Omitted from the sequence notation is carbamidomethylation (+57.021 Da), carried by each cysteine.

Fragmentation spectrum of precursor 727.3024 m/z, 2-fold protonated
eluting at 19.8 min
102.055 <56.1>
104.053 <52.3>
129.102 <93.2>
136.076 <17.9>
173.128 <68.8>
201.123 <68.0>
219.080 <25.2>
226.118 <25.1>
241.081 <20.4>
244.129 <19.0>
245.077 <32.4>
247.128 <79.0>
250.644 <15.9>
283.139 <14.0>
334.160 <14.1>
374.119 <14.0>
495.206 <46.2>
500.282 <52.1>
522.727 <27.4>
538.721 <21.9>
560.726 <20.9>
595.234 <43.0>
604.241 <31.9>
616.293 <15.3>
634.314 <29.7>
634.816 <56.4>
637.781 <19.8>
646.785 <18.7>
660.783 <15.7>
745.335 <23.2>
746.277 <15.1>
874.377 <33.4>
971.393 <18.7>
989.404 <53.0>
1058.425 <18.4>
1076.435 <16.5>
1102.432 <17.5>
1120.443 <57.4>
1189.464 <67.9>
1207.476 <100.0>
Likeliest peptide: DKKDEEEDMSLD (99%)
Mods: none
Calculated mass: 1452.5926 Da
Mass error: -1.6 ppm
Protein match: Proteasomal ubiquitin receptor ADRM1 (ADRM1, Q16186)
Protein positions: 396-407
Order taken from the database: D1-K2, K3-E5
Identified fragments: 102.055 -> imm E, 104.053 -> imm M, 173.128 -> int. SL-28, 201.123 -> int. SL, 219.080 -> int. MS, 226.118 -> b2-18, 244.129 -> b2, 245.077 -> int. DE, 247.128 -> y2, 334.160 -> y3, 374.119 -> int. DEE, 495.206 -> b8^2+, 560.726 -> b9^2+, 595.234 -> b10-18^2+, 604.241 -> b10^2+, 616.293 -> b5, 660.783 -> b11^2+, 745.335 -> b6, 874.377 -> b7, 971.393 -> b8-18, 989.404 -> b8, 1102.432 -> b9-18, 1120.443 -> b9, 1189.464 -> b10-18, 1207.476 -> b10

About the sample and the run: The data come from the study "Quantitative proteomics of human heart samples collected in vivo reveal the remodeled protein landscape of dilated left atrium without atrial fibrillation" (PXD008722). Species of origin: Homo sapiens. Experimental condition: material: right atrium biopsy; clinical group: mitral valve regurgitation; fraction: 4. Digestion of the proteins employed trypsin. Which instrument and fragmentation? Q Exactive and HCD.